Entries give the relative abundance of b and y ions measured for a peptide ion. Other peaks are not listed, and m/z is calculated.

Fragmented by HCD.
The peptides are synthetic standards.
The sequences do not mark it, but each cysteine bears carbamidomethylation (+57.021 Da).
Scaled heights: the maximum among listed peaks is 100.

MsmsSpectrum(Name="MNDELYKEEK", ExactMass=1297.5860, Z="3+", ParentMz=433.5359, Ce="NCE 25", peaks={584.28: (100, "y9++"), 527.26: (26, "y8++"), 696.36: (9, "y5"), 276.16: (8, "y2"), 469.75: (6, "y7++"), 147.11: (5, "y1"), 533.29: (5, "y4"), 809.44: (5, "y6"), 938.48: (4, "y7"), 246.09: (3, "b2"), 348.68: (2, "y5++"), 361.12: (1, "b3")})

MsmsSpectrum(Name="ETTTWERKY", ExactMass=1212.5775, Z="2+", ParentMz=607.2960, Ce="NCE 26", peaks={492.25: (100, "y7++"), 781.40: (97, "y5"), 983.49: (72, "y7"), 595.32: (71, "y4"), 882.45: (71, "y6"), 542.77: (68, "y8++"), 466.28: (50, "y3"), 516.76: (34, "b8++"), 231.10: (31, "b2"), 441.73: (22, "y6++"), 310.18: (13, "y2"), 182.08: (12, "y1"), 391.20: (10, "y5++"), 904.42: (10, "b7"), 433.19: (7, "b4"), 1032.51: (7, "b8"), 332.15: (6, "b3"), 748.31: (4, "b6"), 1084.54: (4, "y8"), 619.27: (3, "b5")})

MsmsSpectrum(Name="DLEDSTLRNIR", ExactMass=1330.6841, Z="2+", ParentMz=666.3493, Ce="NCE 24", peaks={608.84: (100, "y10++"), 430.26: (83, "y7++"), 487.77: (21, "y8++"), 175.12: (13, "y1"), 1157.58: (8, "b10"), 229.12: (5, "b2"), 358.16: (3, "b3"), 402.25: (3, "y3"), 1044.50: (3, "b9"), 288.20: (2, "y2"), 552.29: (2, "y9++"), 930.45: (2, "b8"), 579.29: (1, "b10++")})

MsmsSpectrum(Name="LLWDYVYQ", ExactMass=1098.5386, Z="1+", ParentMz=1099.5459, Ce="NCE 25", peaks={790.41: (100, "b6"), 691.34: (69, "b5"), 310.14: (34, "y2"), 528.28: (34, "b4"), 953.48: (30, "b7"), 572.27: (13, "y4"), 873.38: (12, "y6"), 227.18: (10, "b2"), 413.25: (7, "b3"), 147.08: (6, "y1"), 409.21: (6, "y3"), 687.30: (5, "y5")})

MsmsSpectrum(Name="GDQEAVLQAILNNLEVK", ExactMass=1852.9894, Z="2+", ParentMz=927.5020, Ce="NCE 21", peaks={1254.74: (100, "y11"), 600.26: (92, "b6"), 1013.60: (85, "y9"), 829.48: (80, "y7"), 716.39: (79, "y6"), 713.35: (71, "b7"), 1141.66: (71, "y10"), 942.56: (67, "y8"), 912.44: (61, "b9"), 1025.53: (47, "b10"), 501.19: (38, "b5"), 375.22: (36, "y3"), 841.41: (36, "b8"), 1138.61: (32, "b11"), 1353.81: (32, "y12"), 147.11: (29, "y1"), 246.18: (28, "y2"), 602.35: (21, "y5"), 1479.78: (18, "b14"), 1424.85: (16, "y13"), 1707.89: (15, "b16"), 430.16: (14, "b4"), 488.31: (14, "y4"), 1608.82: (11, "b15"), 1252.65: (10, "b12"), 301.11: (7, "b3")})

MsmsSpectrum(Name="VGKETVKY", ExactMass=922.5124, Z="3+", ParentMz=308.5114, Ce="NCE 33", peaks={310.18: (100, "y2"), 182.08: (62, "y1"), 639.33: (17, "y5"), 409.24: (15, "y3"), 510.29: (11, "y4"), 515.28: (8, "b5"), 412.73: (6, "y7++"), 414.23: (4, "b4"), 157.10: (3, "b2")})